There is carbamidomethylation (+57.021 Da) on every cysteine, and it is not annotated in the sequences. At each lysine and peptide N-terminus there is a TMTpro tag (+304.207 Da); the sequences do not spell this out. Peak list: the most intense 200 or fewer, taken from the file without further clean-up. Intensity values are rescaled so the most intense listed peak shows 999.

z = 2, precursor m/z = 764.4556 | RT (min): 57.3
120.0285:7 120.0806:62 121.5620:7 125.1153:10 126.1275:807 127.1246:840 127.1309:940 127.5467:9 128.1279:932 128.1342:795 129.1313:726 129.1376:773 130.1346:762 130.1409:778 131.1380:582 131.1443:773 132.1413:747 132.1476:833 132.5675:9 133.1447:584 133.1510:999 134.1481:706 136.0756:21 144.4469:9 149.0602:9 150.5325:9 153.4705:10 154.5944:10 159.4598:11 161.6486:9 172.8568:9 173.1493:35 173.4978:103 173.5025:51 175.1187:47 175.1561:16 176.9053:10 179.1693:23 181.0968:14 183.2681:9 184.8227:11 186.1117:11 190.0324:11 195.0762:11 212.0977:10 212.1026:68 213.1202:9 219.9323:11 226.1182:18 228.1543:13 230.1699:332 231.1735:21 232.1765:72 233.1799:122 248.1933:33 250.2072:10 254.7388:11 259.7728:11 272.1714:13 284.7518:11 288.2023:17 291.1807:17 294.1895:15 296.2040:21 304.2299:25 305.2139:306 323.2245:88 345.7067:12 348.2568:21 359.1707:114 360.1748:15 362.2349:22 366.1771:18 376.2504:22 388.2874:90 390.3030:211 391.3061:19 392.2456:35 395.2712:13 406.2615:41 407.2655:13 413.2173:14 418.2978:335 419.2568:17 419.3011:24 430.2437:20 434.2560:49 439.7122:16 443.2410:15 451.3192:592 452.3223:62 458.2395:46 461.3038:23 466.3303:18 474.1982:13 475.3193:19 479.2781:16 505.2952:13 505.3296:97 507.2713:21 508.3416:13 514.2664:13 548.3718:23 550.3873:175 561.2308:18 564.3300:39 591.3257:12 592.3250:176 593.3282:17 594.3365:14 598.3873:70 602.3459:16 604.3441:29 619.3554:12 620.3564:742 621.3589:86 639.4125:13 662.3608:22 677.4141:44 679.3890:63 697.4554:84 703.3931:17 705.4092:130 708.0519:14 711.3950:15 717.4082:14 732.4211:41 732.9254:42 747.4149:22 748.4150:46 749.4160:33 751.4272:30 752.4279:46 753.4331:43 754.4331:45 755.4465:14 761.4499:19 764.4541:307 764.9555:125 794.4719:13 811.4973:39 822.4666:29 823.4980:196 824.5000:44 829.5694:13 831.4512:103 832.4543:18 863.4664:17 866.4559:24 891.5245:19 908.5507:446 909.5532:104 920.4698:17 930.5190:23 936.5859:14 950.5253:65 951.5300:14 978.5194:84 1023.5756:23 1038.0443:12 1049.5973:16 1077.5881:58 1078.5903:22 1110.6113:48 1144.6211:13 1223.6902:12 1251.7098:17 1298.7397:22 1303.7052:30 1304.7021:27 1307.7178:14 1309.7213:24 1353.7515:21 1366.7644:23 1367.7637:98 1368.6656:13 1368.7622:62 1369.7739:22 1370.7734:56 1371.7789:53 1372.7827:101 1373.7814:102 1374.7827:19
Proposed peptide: ISDPNFVK
Conf.: 0.99
Modified residues: only the fixed ones | Elemental formula: C58[13C]14H116N12[15N]4O19 | Precursor error: +0.8 ppm | Intensity explained: 81% | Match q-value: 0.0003 | From protein: Phosphatidylinositol 4-kinase type 2-alpha (Pi4k2a, Q99M64) | Residues: 387-394 | Measured neutral mass: 1526.897 Da
Ion assignments: tag reporter 133.1510, tag reporter 127.1309, tag reporter 128.1279, tag reporter 127.1246, tag reporter 132.1476, tag reporter 126.1275, tag reporter 128.1342, tag reporter 130.1409, tag reporter 129.1376, tag reporter 131.1443, tag reporter 130.1346, tag reporter 132.1413, b3 620.3564, tag reporter 129.1313, tag reporter 134.1481, y1 451.3192, tag reporter 133.1447, tag reporter 131.1380, y5 908.5507, b1 418.2978, prec²⁺ 764.4541, cleaved tag 305.2139, a1 390.3030, y2 550.3873, prec²⁺ M+1 764.9555, PNF internal 359.1707, y5 M+1 909.5532, b5 831.4512, b2 505.3296, b3 M+1 621.3589, y3 697.4554, b6 978.5194, PN internal 212.1026, a6 950.5253, y1 M+1 452.3223, Imm-F 120.0806, b7 1077.5881, y7 1110.6113, PNFV internal 458.2395, y4 811.4973, b1 M+1 419.3011, y6 1023.5756, b7 M+1 1078.5903, y5-NH3 891.5245, a1 M+1 391.3061, b5 M+1 832.4543, b3-H2O 602.3459, a7 1049.5973, PNF internal M+1 360.1748, a6 M+1 951.5300, prec-H2O²⁺ 755.4465, b4 717.4082, DPNF internal 474.1982, y4-NH3 794.4719

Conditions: Species sampled: Rattus norvegicus. Conditions of this sample: material: whole brain. Protease for the digest: trypsin. MS2 spectra: HCD, acquired on Orbitrap Fusion.